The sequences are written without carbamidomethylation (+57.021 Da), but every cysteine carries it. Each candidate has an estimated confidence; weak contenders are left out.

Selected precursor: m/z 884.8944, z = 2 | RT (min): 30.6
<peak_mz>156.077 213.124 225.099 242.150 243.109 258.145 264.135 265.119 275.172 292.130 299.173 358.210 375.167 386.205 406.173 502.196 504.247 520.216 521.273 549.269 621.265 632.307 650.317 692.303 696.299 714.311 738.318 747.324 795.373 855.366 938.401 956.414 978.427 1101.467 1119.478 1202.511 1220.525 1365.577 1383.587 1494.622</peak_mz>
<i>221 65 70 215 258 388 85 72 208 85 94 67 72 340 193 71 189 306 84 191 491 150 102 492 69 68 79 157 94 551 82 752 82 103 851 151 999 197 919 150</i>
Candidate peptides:
1. SGLQYTYTYATNYSH	99%
Modified residues: none; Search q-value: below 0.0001; Protein: Leucine-specific-binding protein (livK, A0A0D8FQH3); Protein positions: 289-303; Observed mass: 1767.774 Da; Termini: one end was not made by the enzyme; Residues whose order the peaks leave open: S1-L3
Fragment annotation: 156.077 y1 | 243.109 y2 | 406.173 y3 | 520.216 y4 | 621.265 y5 | 692.303 y6 | 855.366 y7 | 956.414 y8 | 1119.478 y9 | 1220.525 y10 | 1383.587 y11 | 258.145 b3 | 386.205 b4 | 549.269 b5 | 650.317 b6 | 225.099 y2-H2O | 938.401 y8-H2O | 1101.467 y9-H2O | 1202.511 y10-H2O | 1365.577 y11-H2O | 1494.622 y12-NH3 | 747.324 y12-H2O^2 | 632.307 b6-H2O | 795.373 b7-H2O | 358.210 a4 | 521.273 a5 | 242.150 internal LQ | 264.135 internal QY-CO | 265.119 internal YT | 292.130 internal QY | 299.173 internal GLQ

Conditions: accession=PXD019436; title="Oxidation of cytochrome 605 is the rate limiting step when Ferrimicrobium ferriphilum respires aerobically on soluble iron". The biological source of the sample is Ferrimicrobium acidiphilum DSM 19497. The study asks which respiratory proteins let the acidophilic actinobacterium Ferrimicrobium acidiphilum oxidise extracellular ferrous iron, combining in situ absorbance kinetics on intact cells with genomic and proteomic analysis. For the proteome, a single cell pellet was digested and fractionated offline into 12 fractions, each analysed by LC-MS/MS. Enzyme used for proteolysis: trypsin. Instrument: Orbitrap Fusion (fragmentation by HCD).